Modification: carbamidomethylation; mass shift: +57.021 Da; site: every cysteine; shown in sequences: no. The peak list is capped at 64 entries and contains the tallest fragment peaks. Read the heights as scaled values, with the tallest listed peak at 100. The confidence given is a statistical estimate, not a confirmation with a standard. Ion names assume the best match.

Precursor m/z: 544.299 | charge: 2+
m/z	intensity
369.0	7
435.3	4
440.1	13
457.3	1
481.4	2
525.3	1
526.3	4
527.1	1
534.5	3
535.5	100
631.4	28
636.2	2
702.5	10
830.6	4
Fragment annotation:
| m/z | ion |
|---|---|
| 535.5 | parent-H2O++ |
| 631.4 | y5 |
| 702.5 | y6 |
| 830.6 | y8 |
| 526.3 | a6 |
| 435.3 | y3 |
| 534.5 | y4 |
| 457.3 | b5 |
Candidates:
* QEGAAPVFIR - 0.99
Formula: C49H78N14O14
Matched intensity: 85%
Backbone bonds with an ion: 5 of 9
From protein: Titin (Ttn, A2ASS6)
Position in protein: 3504-3513
Organism: Mus musculus

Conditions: Organism(s): Mus musculus. The digestion used trypsin. The fragmentation method was CID, and the measurements were made on LTQ Orbitrap Discovery. Fragment tolerance: 0.5 m/z.